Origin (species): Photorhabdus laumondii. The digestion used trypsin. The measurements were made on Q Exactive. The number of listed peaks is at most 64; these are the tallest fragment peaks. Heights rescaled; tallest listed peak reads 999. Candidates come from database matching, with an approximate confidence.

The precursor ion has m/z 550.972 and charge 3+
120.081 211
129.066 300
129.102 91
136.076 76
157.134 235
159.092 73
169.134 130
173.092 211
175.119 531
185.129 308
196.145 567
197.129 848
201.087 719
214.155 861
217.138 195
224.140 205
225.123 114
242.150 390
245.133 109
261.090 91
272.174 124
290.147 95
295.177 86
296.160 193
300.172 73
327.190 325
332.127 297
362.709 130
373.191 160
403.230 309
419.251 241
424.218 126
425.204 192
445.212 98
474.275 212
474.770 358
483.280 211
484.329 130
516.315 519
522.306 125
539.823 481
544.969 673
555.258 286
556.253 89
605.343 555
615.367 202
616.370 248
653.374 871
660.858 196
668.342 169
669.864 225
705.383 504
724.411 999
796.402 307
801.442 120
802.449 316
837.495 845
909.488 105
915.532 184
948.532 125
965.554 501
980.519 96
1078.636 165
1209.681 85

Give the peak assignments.
175.12 y1 +R
290.15 y2 +D
403.23 y3 +L
516.32 y4 +L
653.37 y5 +H
327.19 y5²⁺
724.41 y6 +A
362.71 y6²⁺
837.50 y7 +L
419.25 y7²⁺
965.55 y8 +Q
483.28 y8²⁺
1078.64 y9 +L
539.82 y9²⁺
1209.68 y10 +M
605.34 y10²⁺
669.86 y11²⁺ +E
705.38 y12²⁺ +A
242.15 b2 +QI
948.53 y8-NH3
474.28 y8-H2O²⁺
474.77 y8-NH3²⁺
660.86 y11-H2O²⁺
224.14 b2-H2O
225.12 b2-NH3
295.18 b3-H2O
296.16 b3-NH3
424.22 b4-H2O
425.20 b4-NH3
555.26 b5-H2O
668.34 b6-H2O
796.40 b7-H2O
909.49 b8-H2O
980.52 b9-H2O
214.16 a2
544.97 p-H2O³⁺
157.13 IA-CO internal
173.09 AE-CO internal
185.13 IA internal
201.09 AE internal
217.14 ML-CO internal
245.13 ML internal
261.09 EM internal
332.13 AEM internal
373.19 MLQ internal
445.21 IAEM internal
556.25 b5-H2O iso1

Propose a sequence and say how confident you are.
QIAEMLQLAHLLDR
Assignment confidence: almost certain, 99%

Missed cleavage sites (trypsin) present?
It has none.

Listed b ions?
b2.

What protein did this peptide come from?
Maltose/maltodextrin import ATP-binding protein MalK (malK, Q7N986), residues 116 to 129.